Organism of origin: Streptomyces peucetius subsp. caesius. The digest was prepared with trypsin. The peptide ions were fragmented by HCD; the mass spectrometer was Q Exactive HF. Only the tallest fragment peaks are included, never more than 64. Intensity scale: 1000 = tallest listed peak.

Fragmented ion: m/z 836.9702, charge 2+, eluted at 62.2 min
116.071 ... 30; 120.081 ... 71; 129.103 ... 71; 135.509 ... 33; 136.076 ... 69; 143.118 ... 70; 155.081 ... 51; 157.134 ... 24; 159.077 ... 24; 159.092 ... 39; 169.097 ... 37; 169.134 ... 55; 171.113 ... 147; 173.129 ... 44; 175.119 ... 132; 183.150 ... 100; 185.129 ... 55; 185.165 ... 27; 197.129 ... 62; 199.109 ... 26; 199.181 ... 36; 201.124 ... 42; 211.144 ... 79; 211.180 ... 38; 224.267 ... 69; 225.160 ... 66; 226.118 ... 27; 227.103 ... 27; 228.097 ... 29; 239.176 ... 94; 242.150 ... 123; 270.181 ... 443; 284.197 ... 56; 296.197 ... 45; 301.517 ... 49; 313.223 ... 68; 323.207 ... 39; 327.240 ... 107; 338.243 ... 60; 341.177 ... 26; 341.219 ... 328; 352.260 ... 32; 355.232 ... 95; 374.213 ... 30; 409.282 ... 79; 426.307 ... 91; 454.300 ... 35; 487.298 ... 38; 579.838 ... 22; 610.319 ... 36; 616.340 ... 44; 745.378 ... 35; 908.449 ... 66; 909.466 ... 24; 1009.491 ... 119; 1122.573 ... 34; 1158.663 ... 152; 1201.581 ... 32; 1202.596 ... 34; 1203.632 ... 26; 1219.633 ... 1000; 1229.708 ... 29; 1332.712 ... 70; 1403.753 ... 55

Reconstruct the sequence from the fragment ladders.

The precursor appears at m/z 836.9702 with charge 2+; its neutral mass is 1671.926 Da.

y ions in order from the C-terminus, measured from water plus a proton (19.018):
y1 175.119: +156.101 = R
y3 374.213: +199.094 = perhaps A + Q (order unknown)
y4 487.298: +113.085 = L/I
y5 616.340: +129.042 = E
y6 745.378: +129.038 = E
y7 908.449: +163.071 = Y
y8 1009.491: +101.042 = T
y9 1122.573: +113.082 = L/I
y10 1219.633: +97.060 = P
y11 1332.712: +113.079 = L/I
y12 1403.753: +71.041 = A
MH+ minus the last y ion: 269.18 = perhaps L/I + R (order unknown)

b ladder, read from the N-terminal end, beginning with a proton (1.007):
b2 171.113: +170.106 = perhaps A + V, or G + L/I (order unknown)
b3 270.181: +99.068 = V
b4 341.219: +71.038 = A
b5 454.300: +113.081 = L/I

So far the sequence reads {170.106}VALPLTYEEL{199.094}R, with masses in place of the unread parts. Mass does not tell L from I, so L stands for either.

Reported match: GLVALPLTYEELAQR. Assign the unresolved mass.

- GL: calculated 170.106, observed 170.106
- AQ: calculated 199.096, observed 199.094
Total: 1671.920 Da calculated, 1671.926 Da from the precursor.

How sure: high, 99%
Fragment ions: [(175.119, "y1"), (374.213, "y3"), (487.298, "y4"), (616.340, "y5"), (745.378, "y6"), (908.449, "y7"), (1009.491, "y8"), (1122.573, "y9"), (1219.633, "y10"), (610.319, "y10 2+"), (1332.712, "y11"), (1403.753, "y12"), (171.113, "b2"), (270.181, "b3"), (341.219, "b4"), (454.300, "b5"), (1202.596, "y10-NH3"), (323.207, "b4-H2O"), (143.118, "a2"), (313.223, "a4"), (426.307, "a5"), (157.134, "internal AL-CO"), (183.150, "internal LP-CO"), (185.129, "internal AL"), (211.144, "internal LP"), (284.197, "internal LVA"), (136.076, "Imm-Y")]